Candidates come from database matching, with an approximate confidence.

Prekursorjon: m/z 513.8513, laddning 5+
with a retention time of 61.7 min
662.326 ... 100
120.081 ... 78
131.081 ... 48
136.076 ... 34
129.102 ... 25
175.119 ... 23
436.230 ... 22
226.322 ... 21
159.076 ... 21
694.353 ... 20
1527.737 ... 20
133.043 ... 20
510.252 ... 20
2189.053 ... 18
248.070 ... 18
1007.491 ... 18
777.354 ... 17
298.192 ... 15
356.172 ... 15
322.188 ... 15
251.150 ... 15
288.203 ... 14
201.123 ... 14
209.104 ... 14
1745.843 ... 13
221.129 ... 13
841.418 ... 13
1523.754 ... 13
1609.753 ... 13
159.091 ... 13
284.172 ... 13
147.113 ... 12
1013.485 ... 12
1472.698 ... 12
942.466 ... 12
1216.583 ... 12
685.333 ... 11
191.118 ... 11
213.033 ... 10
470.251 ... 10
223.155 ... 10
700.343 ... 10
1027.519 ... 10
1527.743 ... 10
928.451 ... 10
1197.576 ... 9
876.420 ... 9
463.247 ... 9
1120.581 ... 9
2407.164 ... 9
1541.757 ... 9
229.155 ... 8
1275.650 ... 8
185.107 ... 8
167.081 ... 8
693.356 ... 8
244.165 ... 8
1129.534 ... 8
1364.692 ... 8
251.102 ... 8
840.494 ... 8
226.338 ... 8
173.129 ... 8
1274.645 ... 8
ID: GTFAHLSELHCDKLHVDPENFR (confident, 99%)
Modifications: none
Monoisotopic mass: 2564.2230 Da
Precursor error: -1.1 ppm
Share of listed intensity explained: 48%
Cleavages seen: 11 of 21
Peak annotations:
662.33  y5
120.08  Imm-F
131.08  a2
175.12  y1
436.23  y3
159.08  b2
510.25  precursor-H2O^5+
2189.05  y18
777.35  y6
356.17  FAH internal
322.19  y2
251.15  HL internal
201.12  LS internal
209.10  AH internal
1609.75  y13
1013.49  y8
1472.70  y12
223.16  HL-CO internal
876.42  y7
2407.16  y20
173.13  LS-CO internal

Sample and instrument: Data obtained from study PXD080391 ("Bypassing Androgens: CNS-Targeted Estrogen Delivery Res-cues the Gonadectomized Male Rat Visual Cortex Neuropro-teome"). The specimen is from Rattus norvegicus. Proteins were subjected to digestion with trypsin. The instrument in this experiment was Orbitrap Exploris 480.